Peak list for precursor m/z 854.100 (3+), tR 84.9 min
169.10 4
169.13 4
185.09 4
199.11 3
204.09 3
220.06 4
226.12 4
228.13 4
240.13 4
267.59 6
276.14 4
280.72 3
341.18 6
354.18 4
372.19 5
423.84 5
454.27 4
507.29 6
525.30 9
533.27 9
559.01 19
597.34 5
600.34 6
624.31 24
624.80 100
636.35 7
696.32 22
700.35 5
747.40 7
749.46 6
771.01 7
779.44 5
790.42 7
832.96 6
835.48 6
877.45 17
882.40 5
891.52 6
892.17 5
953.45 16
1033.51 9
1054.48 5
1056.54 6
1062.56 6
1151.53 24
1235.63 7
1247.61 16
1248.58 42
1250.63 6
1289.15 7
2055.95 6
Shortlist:
1. TPAALAALSLTGSGTPPTAAN[+0.9840]YPSSSR (prob. 90%)
Molecular formula: C110H178N30O40; Calculated mass: 2559.2817 Da; Cleavages seen: 11 of 26; Order not shown by the fragments: T1-P2, A7-T15, A20-N21, P23-R27
Peak assignments: 169.10 is internal PA, 185.09 is internal PS, 199.11 is b2, 240.13 is internal PAA, 341.18 is b4, 454.27 is b5, 507.29 is b6-H2O, 525.30 is b6, 533.27 is y5, 624.80 is y12 2+, 696.32 is y6, 882.40 is y8, 891.52 is b10-H2O, 953.45 is y9, 1054.48 is y10, 1151.53 is y11, 1248.58 is y12

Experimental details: Taxon: Homo sapiens. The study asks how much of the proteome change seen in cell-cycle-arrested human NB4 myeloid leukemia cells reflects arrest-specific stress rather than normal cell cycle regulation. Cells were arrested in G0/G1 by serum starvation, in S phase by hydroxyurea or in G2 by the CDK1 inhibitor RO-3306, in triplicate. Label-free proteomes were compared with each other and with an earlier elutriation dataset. Digestion: trypsin. How were the ions fragmented? By HCD.